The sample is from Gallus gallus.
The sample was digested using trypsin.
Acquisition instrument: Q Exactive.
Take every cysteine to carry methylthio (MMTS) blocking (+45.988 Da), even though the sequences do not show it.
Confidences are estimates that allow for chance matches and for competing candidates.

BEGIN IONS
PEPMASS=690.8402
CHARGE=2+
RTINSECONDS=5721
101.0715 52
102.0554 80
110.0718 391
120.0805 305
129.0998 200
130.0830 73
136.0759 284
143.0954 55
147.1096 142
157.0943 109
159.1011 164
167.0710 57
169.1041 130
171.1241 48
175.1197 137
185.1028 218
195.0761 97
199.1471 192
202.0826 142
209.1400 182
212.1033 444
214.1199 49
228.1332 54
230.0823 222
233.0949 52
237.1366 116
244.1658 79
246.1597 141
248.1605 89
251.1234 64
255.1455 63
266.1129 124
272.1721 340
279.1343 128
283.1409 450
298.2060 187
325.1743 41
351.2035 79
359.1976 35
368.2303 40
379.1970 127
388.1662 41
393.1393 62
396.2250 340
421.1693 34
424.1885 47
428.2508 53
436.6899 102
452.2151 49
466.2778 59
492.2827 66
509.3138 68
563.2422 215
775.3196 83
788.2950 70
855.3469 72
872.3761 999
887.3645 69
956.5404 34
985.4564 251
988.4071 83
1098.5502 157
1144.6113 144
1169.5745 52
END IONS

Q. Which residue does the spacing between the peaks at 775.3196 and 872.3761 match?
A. The match is proline (P): gap 97.0565, residue mass 97.0528.

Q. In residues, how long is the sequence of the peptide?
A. It contains 13 residues.

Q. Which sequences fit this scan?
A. NPALLPPDAAPCR [strong]

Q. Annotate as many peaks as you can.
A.
| m/z | ion |
|---|---|
| 175.12 | y1 |
| 195.08 | b2-17 |
| 212.10 | b2 |
| 255.15 | a3 |
| 266.11 | b3-17 |
| 283.14 | b3 |
| 368.23 | a4 |
| 379.20 | b4-17 |
| 388.17 | y7^2 |
| 396.23 | b4 |
| 421.17 | y3 |
| 436.69 | y8^2 |
| 452.22 | PPDAA internal |
| 492.28 | b5-17 |
| 509.31 | b5 |
| 563.24 | y5 |
| 775.32 | y7 |
| 855.35 | y8-17 |
| 872.38 | y8 |
| 985.46 | y9 |
| 1098.55 | y10 |
| 1169.57 | y11 |

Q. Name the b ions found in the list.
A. b2, b3, b4 and b5.

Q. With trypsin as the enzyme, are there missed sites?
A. No, none.

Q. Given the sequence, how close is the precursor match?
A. The theoretical value, m/z 690.8418, yields a relative error of -2.3 ppm.